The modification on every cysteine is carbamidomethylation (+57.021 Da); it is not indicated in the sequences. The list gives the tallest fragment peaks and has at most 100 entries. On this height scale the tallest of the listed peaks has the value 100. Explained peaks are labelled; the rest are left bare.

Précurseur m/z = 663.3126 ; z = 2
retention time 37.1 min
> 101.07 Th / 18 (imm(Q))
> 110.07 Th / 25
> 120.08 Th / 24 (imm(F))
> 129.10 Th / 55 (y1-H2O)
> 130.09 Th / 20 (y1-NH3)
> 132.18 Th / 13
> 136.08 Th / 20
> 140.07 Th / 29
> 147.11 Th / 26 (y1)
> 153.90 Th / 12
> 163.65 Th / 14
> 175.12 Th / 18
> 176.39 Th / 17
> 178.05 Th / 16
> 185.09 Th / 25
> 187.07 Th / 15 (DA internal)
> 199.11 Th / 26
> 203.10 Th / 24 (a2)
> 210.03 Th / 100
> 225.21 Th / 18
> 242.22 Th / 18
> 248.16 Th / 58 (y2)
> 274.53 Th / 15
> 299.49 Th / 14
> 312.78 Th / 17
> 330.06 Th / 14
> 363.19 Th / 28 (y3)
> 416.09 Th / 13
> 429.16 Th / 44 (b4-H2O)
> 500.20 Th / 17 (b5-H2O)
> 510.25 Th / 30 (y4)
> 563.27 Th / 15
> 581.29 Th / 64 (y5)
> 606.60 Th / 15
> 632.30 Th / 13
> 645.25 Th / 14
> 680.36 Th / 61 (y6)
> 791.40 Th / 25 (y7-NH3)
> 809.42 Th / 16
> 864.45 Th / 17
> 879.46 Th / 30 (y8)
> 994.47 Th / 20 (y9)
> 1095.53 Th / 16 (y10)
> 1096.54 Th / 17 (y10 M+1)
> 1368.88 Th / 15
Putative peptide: ETTDAQVAFDTK
Certainty: confident
Calculated monoisotopic mass: 1324.6147 Da | Mass error: -3.0 ppm | Bonds covered: 9 of 11 | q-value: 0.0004 | Precursor neutral mass: 1324.611 Da | Residues the ladder does not order: E1-T2, A5-Q6

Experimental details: The protease here was trypsin. The peptide ions were fragmented by HCD; the mass spectrometer was Q Exactive.